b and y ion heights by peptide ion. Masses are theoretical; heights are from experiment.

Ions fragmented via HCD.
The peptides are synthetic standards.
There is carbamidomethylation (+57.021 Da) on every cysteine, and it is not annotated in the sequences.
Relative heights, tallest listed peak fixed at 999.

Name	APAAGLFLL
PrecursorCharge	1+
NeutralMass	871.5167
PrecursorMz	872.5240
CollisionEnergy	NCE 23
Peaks
• peak 801.487 / 50 [y8]
• peak 741.429 / 999 [b8]
• peak 704.434 / 30 [y7]
• peak 633.397 / 130 [y6]
• peak 628.345 / 789 [b7]
• peak 562.360 / 30 [y5]
• peak 481.277 / 569 [b6]
• peak 392.254 / 20 [y3]
• peak 368.193 / 80 [b5]
• peak 311.171 / 50 [b4]
• peak 245.186 / 10 [y2]
• peak 240.134 / 50 [b3]
• peak 169.097 / 10 [b2]
//

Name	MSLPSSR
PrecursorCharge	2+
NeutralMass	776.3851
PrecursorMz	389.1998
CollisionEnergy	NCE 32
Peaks
• peak 646.352 / 410 [y6]
• peak 559.320 / 180 [y5]
• peak 446.236 / 999 [y4]
• peak 429.217 / 140 [b4]
• peak 349.183 / 90 [y3]
• peak 332.164 / 30 [b3]
• peak 280.164 / 10 [y5^2]
• peak 262.151 / 30 [y2]
• peak 223.622 / 170 [y4^2]
• peak 219.080 / 160 [b2]
• peak 175.119 / 190 [y1]
//

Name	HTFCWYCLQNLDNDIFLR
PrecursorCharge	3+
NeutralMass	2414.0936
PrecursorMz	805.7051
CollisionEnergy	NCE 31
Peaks
• peak 1520.753 / 30 [y12]
• peak 1410.572 / 50 [b10]
• peak 1360.722 / 80 [y11]
• peak 1296.529 / 100 [b9]
• peak 1247.638 / 190 [y10]
• peak 1168.470 / 210 [b8]
• peak 1119.579 / 629 [y9]
• peak 1055.386 / 390 [b7]
• peak 1005.536 / 420 [y8]
• peak 895.356 / 519 [b6]
• peak 892.452 / 999 [y7]
• peak 777.425 / 430 [y6]
• peak 762.332 / 70 [b11^2]
• peak 732.292 / 559 [b5]
• peak 705.790 / 20 [b10^2]
• peak 663.382 / 140 [y5]
• peak 648.768 / 20 [b9^2]
• peak 548.355 / 360 [y4]
• peak 546.213 / 330 [b4]
• peak 528.197 / 80 [b7^2]
• peak 503.272 / 10 [y8^2]
• peak 448.181 / 140 [b6^2]
• peak 435.271 / 360 [y3]
• peak 386.182 / 60 [b3]
• peak 366.650 / 90 [b5^2]
• peak 288.203 / 120 [y2]
• peak 239.114 / 200 [b2]
• peak 175.119 / 240 [y1]
//

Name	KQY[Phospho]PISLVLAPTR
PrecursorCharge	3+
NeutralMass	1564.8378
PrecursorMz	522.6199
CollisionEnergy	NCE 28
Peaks
• peak 1009.512 / 260 [b8]
• peak 910.443 / 450 [b7]
• peak 856.525 / 30 [y8]
• peak 797.359 / 230 [b6]
• peak 769.493 / 50 [y7]
• peak 710.327 / 100 [b5]
• peak 656.409 / 340 [y6]
• peak 557.341 / 999 [y5]
• peak 505.260 / 80 [b8^2]
• peak 500.190 / 80 [b3]
• peak 455.725 / 60 [b7^2]
• peak 444.257 / 559 [y4]
• peak 399.183 / 80 [b6^2]
• peak 373.219 / 420 [y3]
• peak 279.174 / 20 [y5^2]
• peak 187.113 / 50 [y3^2]
• peak 175.119 / 70 [y1]
//

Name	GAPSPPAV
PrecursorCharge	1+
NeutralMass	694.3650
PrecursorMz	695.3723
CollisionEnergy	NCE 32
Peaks
• peak 578.293 / 20 [b7]
• peak 567.314 / 100 [y6]
• peak 470.261 / 20 [y5]
• peak 410.203 / 40 [b5]
• peak 383.229 / 999 [y4]
• peak 313.151 / 20 [b4]
• peak 286.176 / 90 [y3]
• peak 226.119 / 40 [b3]
//

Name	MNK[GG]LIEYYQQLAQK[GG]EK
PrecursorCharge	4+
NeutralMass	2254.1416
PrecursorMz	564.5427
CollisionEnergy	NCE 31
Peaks
• peak 1086.590 / 60 [y8]
• peak 1006.503 / 100 [b7]
• peak 958.532 / 180 [y7]
• peak 843.439 / 110 [b6]
• peak 830.473 / 370 [y6]
• peak 717.389 / 999 [y5]
• peak 714.397 / 150 [b5]
• peak 646.352 / 400 [y4]
• peak 625.330 / 90 [y9^2]
• peak 601.313 / 450 [b4]
• peak 585.287 / 60 [b8^2]
• peak 543.799 / 20 [y8^2]
• peak 518.293 / 460 [y3]
• peak 503.755 / 30 [b7^2]
• peak 488.229 / 210 [b3]
• peak 323.680 / 20 [y4^2]
• peak 301.160 / 30 [b4^2]
• peak 276.155 / 120 [y2]
• peak 246.091 / 100 [b2]
• peak 244.618 / 40 [b3^2]
• peak 147.113 / 170 [y1]
//

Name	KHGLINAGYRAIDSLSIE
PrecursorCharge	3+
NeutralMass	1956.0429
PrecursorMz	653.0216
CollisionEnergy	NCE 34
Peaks
• peak 914.981 / 20 [y17^2]
• peak 905.502 / 40 [b17^2]
• peak 848.960 / 420 [b16^2]
• peak 817.941 / 30 [y15^2]
• peak 805.444 / 230 [b15^2]
• peak 791.452 / 160 [b8]
• peak 776.404 / 140 [y7]
• peak 748.902 / 370 [b14^2]
• peak 734.431 / 20 [b7]
• peak 705.386 / 290 [b13^2]
• peak 663.394 / 20 [b6]
• peak 647.873 / 70 [b12^2]
• peak 591.331 / 20 [b11^2]
• peak 555.812 / 20 [b10^2]
• peak 549.351 / 70 [b5]
• peak 436.267 / 60 [b4]
• peak 348.177 / 40 [y3]
• peak 323.183 / 30 [b3]
• peak 266.161 / 210 [b2]
• peak 261.145 / 430 [y2]
• peak 148.060 / 999 [y1]
//

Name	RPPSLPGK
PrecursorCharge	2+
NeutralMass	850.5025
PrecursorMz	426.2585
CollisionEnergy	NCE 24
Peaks
• peak 705.404 / 290 [b7]
• peak 695.409 / 130 [y7]
• peak 598.356 / 20 [y6]
• peak 551.330 / 999 [b5]
• peak 438.246 / 70 [b4]
• peak 414.271 / 20 [y4]
• peak 348.208 / 20 [y7^2]
• peak 324.695 / 40 [b6^2]
• peak 301.187 / 679 [y3]
• peak 254.161 / 20 [b2]
• peak 204.134 / 70 [y2]
• peak 147.113 / 170 [y1]
//

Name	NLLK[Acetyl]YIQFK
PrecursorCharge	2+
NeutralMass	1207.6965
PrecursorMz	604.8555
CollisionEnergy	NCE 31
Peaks
• peak 981.577 / 999 [y7]
• peak 868.493 / 939 [y6]
• peak 787.471 / 30 [b6]
• peak 698.387 / 729 [y5]
• peak 674.387 / 90 [b5]
• peak 535.324 / 310 [y4]
• peak 511.324 / 110 [b4]
• peak 491.292 / 220 [y7^2]
• peak 434.750 / 50 [y6^2]
• peak 422.240 / 400 [y3]
• peak 341.218 / 410 [b3]
• peak 294.181 / 450 [y2]
• peak 228.134 / 679 [b2]
• peak 147.113 / 160 [y1]
//

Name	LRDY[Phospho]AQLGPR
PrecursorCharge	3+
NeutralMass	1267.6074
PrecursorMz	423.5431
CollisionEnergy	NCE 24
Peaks
• peak 827.345 / 509 [b6]
• peak 699.286 / 529 [b5]
• peak 641.373 / 10 [y6]
• peak 628.249 / 569 [b4]
• peak 578.269 / 10 [y9^2]
• peak 570.336 / 120 [y5]
• peak 470.718 / 40 [b7^2]
• peak 442.277 / 809 [y4]
• peak 414.176 / 170 [b6^2]
• peak 385.219 / 100 [b3]
• peak 350.147 / 170 [b5^2]
• peak 329.193 / 999 [y3]
• peak 314.628 / 250 [b4^2]
• peak 285.672 / 20 [y5^2]
• peak 272.172 / 160 [y2]
• peak 270.192 / 20 [b2]
• peak 221.642 / 80 [y4^2]
• peak 175.119 / 60 [y1]
• peak 165.100 / 20 [y3^2]
• peak 136.589 / 10 [y2^2]
//

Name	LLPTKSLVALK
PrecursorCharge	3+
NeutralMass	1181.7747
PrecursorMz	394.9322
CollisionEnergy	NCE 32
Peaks
• peak 859.561 / 899 [y8]
• peak 758.513 / 839 [y7]
• peak 640.403 / 50 [b6]
• peak 630.419 / 999 [y6]
• peak 543.386 / 220 [y5]
• peak 478.811 / 829 [y9^2]
• peak 430.302 / 400 [y4]
• peak 379.760 / 130 [y7^2]
• peak 331.234 / 579 [y3]
• peak 260.197 / 470 [y2]
• peak 227.175 / 430 [b2]
• peak 147.113 / 869 [y1]
//

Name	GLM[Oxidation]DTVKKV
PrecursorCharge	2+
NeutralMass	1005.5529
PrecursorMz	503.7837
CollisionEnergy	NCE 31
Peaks
• peak 889.481 / 80 [b8]
• peak 836.455 / 999 [y7]
• peak 689.419 / 699 [y6]
• peak 633.291 / 90 [b6]
• peak 574.392 / 370 [y5]
• peak 534.223 / 180 [b5]
• peak 475.273 / 220 [y8^2]
• peak 473.345 / 130 [y4]
• peak 445.244 / 100 [b8^2]
• peak 433.175 / 110 [b4]
• peak 418.731 / 889 [y7^2]
• peak 374.276 / 519 [y3]
• peak 318.148 / 160 [b3]
• peak 246.181 / 749 [y2]
• peak 171.113 / 669 [b2]
• peak 118.086 / 180 [y1]
//

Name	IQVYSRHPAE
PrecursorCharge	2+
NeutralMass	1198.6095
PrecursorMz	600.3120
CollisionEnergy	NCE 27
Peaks
• peak 958.474 / 999 [y8]
• peak 884.474 / 450 [b7]
• peak 859.406 / 729 [y7]
• peak 747.415 / 130 [b6]
• peak 696.342 / 140 [y6]
• peak 543.770 / 330 [y9^2]
• peak 526.785 / 300 [b9^2]
• peak 479.741 / 110 [y8^2]
• peak 442.741 / 130 [b7^2]
• peak 341.218 / 160 [b3]
• peak 316.150 / 340 [y3]
• peak 242.150 / 639 [b2]
• peak 219.098 / 100 [y2]
• peak 148.060 / 360 [y1]
//